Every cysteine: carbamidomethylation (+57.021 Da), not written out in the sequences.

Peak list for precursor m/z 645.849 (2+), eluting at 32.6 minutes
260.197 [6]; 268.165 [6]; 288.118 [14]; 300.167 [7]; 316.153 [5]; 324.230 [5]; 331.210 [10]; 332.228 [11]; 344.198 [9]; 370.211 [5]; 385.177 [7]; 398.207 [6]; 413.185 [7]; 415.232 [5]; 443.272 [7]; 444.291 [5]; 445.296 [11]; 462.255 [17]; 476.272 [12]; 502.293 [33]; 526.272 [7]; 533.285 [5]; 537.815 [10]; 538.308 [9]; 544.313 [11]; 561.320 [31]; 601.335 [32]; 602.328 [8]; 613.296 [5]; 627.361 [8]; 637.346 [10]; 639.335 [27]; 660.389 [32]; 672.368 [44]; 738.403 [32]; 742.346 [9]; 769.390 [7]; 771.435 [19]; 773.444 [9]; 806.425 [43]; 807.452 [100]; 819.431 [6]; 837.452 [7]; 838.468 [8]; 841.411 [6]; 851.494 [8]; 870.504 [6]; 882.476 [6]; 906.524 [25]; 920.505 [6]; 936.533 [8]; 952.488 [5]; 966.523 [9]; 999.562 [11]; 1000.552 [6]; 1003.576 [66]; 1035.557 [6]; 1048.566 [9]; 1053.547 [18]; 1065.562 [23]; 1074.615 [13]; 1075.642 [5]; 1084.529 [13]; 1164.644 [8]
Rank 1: TDAPVFVVMGVR
Probability correct: 99%
Mods: none | Molecular formula: C58H95N15O16S | Matched intensity: 43% | Bond coverage: 8 of 11 | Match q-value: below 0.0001 | From protein: Bacterial lipid A biosynthesis acyltransferase (MXAN_7159, Q1CWF1) | Organism: Myxococcus xanthus | Precursor neutral mass: 1289.683 Da
Interpreted peaks: 807.452 is y7, 1003.576 is y9, 502.293 is y9++, 660.389 is y6, 561.320 is y5, 906.524 is y8, 462.255 is y4, 288.118 is b3, 1074.615 is y10, 537.815 is y10++, 331.210 is y3, 637.346 is parent-NH3++, 344.198 is int PVF, 385.177 is b4, 268.165 is int APV, 415.232 is int APVF, 613.296 is b6-H2O
Probably co-isolated: GKNPAVDSLSDIVYSELK (3+, m/z 645.67): 260.197 is y2, 300.167 is b3, 476.272 is y4, 639.335 is y5, 738.403 is y6, 769.390 is b8, 851.494 is y7, 882.476 is b9, 966.523 is y8, 1053.547 is y9, 1084.529 is b11

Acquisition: The sample under study is from Myxococcus xanthus DK 1622. Conditions of this sample: strain: DK1622 background; material: cells. Enzymatic digestion was performed using trypsin. Instrument used: Orbitrap Exploris 480. Fragmentation used: HCD.